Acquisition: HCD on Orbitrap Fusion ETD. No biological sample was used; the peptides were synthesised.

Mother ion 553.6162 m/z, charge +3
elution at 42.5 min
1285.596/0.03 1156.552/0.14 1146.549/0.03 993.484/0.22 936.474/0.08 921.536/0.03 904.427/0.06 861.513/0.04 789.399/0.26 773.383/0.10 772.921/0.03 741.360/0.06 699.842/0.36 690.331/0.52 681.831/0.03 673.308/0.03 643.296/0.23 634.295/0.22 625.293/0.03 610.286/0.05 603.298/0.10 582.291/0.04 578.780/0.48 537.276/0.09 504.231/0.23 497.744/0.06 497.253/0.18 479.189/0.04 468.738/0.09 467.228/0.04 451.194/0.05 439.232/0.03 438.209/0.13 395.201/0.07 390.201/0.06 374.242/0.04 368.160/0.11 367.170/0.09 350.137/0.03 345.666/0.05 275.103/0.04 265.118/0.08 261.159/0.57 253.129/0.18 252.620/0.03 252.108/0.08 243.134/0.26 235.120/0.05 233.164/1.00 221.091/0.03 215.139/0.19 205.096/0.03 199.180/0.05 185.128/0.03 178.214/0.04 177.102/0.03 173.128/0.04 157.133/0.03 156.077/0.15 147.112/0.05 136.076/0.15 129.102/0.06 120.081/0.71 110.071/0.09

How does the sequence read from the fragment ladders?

Given a precursor m/z of 553.6162 and a charge of 3+, the neutral mass equals 1657.827 Da.

Series: y; read from: C-terminus; start: water plus a proton (19.018):
y1 156.077: +137.059 = H
y2 253.129: +97.052 = P
y3 367.170: +114.041 = N
y4 504.231: +137.061 = H
y5 603.298: +99.067 = V
y6 690.331: +87.033 = S
y7 789.399: +99.068 = V
y8 936.474: +147.075 = F
y9 993.484: +57.010 = G
y10 1156.552: +163.068 = Y
y11 1285.596: +129.044 = E
MH+ minus the last y ion: 373.24 = unidentified residues

Stepping through the b ions from the N-terminus, beginning from a proton (1.007):
b2 261.159: +260.152 = a gap (could be F + L/I, in either order)
b3 374.242: +113.083 = L/I

Sequence with mass gaps: {260.152}LEYGFVSVHNPH. L = Leu or Ile.

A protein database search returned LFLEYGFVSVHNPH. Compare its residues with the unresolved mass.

Gap 260.152 -> LF (260.152)
Whole peptide: calculated 1657.825 Da, measured 1657.827.

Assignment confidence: 99%
Fragment assignments: 233.16: a2; 120.08: imm(F); 261.16: b2; 690.33: y6; 578.78: y10²⁺; 699.84: y12²⁺; 243.13: internal LE; 789.40: y7; 504.23: y4; 643.30: y11²⁺; 993.48: y9; 634.30: y11-H2O²⁺; 215.14: internal LE-CO; 253.13: y2; 497.25: y9²⁺; 136.08: imm(Y); 156.08: y1; 1156.55: y10; 438.21: internal SVHN; 368.16: internal YGF; 603.30: y5; 773.38: y13²⁺; 367.17: y3; 110.07: imm(H); 468.74: y8²⁺; 252.11: internal HN; 936.47: y8; 395.20: y7²⁺; 390.20: internal FLE; 235.12: y2-H2O; 345.67: y6²⁺; 374.24: b3; 467.23: internal YGFV; 350.14: internal EYG; 1285.60: y11; 221.09: internal YG; 205.10: internal GF; 252.62: y4²⁺; 673.31: y6-NH3; 177.10: internal GF-CO